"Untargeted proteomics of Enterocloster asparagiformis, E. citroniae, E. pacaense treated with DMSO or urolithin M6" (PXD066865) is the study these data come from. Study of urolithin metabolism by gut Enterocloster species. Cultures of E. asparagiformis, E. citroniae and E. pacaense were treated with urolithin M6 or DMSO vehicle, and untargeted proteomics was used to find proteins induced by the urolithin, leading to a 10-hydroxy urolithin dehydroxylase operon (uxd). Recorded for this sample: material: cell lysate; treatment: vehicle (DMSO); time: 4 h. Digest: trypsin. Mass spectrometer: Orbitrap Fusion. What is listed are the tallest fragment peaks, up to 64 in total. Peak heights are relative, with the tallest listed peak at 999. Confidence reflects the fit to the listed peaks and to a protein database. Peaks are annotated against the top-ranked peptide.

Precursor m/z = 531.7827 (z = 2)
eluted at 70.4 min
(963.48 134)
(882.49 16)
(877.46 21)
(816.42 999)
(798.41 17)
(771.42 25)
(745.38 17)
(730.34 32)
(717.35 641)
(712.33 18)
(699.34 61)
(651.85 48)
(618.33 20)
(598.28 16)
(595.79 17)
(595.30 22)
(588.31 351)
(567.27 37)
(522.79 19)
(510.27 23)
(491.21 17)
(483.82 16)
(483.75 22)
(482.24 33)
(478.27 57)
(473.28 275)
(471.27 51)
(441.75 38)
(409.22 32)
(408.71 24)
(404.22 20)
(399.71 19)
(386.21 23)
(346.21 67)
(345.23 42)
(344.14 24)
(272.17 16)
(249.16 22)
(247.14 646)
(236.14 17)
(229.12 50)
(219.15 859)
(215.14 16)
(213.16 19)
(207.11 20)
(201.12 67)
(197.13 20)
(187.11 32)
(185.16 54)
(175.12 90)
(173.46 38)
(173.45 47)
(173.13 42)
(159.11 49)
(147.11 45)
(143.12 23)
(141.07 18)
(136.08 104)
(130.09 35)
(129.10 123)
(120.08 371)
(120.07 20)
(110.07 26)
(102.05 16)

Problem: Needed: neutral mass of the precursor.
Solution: First m/z − 1.00728, then × 2: 1061.551 Da.

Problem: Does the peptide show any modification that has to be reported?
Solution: Nope.

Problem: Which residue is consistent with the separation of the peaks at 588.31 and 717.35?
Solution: Observed 129.04, residue mass 129.04, matched to glutamate (E).

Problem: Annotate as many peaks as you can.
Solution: 102.05 -> immonium E, 120.08 -> immonium F, 175.12 -> y1, 201.12 -> int. VE-CO, 219.15 -> a2, 229.12 -> int. VE, 247.14 -> b2, 344.14 -> int. VED, 345.23 -> y3, 346.21 -> b3, 399.71 -> y8-H2O++, 408.71 -> y8++, 473.28 -> y5, 482.24 -> y9++, 491.21 -> int. FVED, 588.31 -> y6, 699.34 -> y7-H2O, 717.35 -> y7, 798.41 -> y8-H2O, 816.42 -> y8, 963.48 -> y9

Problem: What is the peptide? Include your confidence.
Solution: VFVEDGAGIR
Confidence in the match: 99%

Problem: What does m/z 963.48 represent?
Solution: m/z 963.48 is due to y9, that is, the last 9 residues (FVEDGAGIR), charge 1+.

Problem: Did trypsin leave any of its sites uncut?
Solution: None present.